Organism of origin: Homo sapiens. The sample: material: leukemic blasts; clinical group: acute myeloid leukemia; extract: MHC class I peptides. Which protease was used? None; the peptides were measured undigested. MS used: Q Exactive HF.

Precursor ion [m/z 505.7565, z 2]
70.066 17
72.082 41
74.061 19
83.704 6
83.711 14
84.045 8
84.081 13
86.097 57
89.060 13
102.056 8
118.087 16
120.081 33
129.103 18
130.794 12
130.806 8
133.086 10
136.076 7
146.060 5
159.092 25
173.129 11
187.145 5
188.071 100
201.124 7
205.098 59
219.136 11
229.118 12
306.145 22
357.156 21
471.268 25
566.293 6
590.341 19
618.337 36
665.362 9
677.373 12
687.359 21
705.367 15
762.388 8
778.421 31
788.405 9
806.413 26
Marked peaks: 72.082: V immonium; 74.061: T immonium; 120.081: F immonium; 159.092: W immonium; 205.098: y1; 306.145: y2; 471.268: b5; 590.341: a6; 618.337: b6; 677.373: a7; 687.359: b7-H2O; 705.367: b7; 778.421: a8; 788.405: b8-H2O; 806.413: b8
Best hit: RGVSAFSTW
How sure: 99%
Elemental formula: C46H67N13O13
Theoretical neutral mass: 1009.4981 Da
Precursor error: +0.3 ppm
Matched intensity: 49%
Cleavages seen: 4 of 8
Neutral mass: 1009.498 Da